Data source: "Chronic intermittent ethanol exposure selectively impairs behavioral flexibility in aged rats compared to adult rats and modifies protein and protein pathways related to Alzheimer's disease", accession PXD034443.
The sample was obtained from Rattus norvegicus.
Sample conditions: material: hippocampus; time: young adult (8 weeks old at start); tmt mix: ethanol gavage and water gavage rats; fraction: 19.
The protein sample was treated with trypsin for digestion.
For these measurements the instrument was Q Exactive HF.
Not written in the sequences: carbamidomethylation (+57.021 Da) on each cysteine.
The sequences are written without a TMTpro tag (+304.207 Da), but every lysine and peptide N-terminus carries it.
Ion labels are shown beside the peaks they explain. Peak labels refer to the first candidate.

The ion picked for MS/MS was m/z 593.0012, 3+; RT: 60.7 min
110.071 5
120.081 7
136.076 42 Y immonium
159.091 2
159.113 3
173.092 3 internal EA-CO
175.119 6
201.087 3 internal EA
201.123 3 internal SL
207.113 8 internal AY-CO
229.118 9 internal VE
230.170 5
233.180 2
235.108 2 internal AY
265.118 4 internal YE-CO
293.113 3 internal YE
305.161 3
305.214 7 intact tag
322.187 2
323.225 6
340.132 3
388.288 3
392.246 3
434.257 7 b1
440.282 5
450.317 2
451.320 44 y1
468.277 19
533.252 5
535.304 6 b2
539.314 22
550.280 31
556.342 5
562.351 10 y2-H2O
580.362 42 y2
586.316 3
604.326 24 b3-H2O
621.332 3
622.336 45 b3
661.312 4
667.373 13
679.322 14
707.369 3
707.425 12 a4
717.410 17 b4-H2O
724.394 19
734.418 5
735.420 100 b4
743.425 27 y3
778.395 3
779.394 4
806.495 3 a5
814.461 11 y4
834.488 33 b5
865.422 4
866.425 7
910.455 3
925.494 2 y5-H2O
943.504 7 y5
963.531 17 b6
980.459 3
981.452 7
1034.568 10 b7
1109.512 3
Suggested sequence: ETSLVEAYEK, very high
PTMs: only the fixed ones | Formula: C67[13C]14H131N13[15N]4O26 | Intensity explained: 68% | Protein: Dihydropyrimidinase-related protein 5 (Dpysl5, Q9JHU0) | Precursor neutral mass: 1775.982 Da